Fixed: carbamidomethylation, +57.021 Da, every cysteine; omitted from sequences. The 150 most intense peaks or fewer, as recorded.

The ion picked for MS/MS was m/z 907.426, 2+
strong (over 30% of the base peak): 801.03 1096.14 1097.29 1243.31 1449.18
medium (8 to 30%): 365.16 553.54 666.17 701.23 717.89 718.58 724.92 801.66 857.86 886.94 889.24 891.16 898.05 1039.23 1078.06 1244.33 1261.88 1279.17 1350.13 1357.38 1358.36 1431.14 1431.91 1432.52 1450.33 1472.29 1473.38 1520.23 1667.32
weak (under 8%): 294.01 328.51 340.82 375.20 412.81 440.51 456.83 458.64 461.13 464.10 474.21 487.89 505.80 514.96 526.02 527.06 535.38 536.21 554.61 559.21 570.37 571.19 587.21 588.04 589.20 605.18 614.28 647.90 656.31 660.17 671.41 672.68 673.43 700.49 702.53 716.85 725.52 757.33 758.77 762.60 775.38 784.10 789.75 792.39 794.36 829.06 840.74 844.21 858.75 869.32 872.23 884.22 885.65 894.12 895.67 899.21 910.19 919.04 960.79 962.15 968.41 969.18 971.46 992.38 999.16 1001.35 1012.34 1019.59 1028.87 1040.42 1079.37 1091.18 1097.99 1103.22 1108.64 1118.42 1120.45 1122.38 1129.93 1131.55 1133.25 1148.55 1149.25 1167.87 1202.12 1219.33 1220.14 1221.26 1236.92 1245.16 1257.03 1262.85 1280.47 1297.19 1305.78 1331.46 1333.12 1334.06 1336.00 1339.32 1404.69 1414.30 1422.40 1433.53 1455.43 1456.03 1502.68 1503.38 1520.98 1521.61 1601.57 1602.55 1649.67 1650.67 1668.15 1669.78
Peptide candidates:
  VLEDNFGEDEMAVAFK [confident]
Mods: none | Elemental formula: C80H120N18O28S | Explained intensity: 60% | Protein match: Amino acid ABC transporter substrate-binding protein (PAAT family) (C8U37_101158, A0A2T5IR90) | Protein positions: 216-231 | Order taken from the database: D9-E10
Marked peaks: y2 at 294.01 | y3 at 365.16 | y4 at 464.10 | y6 at 666.17 | y8 at 910.19 | y9 at 1039.23 | y10 at 1096.14 | y11 at 1243.31 | y12 at 1357.38 | y13 at 1472.29 | y14++ at 801.03 | y15++ at 857.86 | b4 at 456.83 | b6 at 717.89 | b11 at 1279.17 | b12 at 1350.13 | b13 at 1449.18 | b14 at 1520.23 | b15 at 1667.32 | y10-H2O at 1078.06 | y12-H2O at 1339.32 | b6-NH3 at 701.23 | b8-NH3 at 886.94 | b12-NH3 at 1333.12 | b13-H2O at 1431.14 | b14-NH3 at 1503.38 | precursor-H2O++ at 898.05 | y9 13C at 1040.42 | y10 13C at 1097.29 | y11 13C at 1244.33 | b12-NH3 13C at 1334.06 | y12 13C at 1358.36 | b13 13C at 1450.33 | y13 13C at 1473.38 | b15 13C at 1668.15

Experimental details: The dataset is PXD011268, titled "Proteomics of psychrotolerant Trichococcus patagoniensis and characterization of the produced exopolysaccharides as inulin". Sample species: Trichococcus patagoniensis. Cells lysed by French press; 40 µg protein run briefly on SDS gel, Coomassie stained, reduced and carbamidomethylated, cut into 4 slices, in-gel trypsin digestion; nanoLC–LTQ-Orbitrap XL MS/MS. Digestion of the proteins employed trypsin. The data were collected using CID fragmentation. Low-resolution MS/MS; allow 0.5 m/z on fragment masses.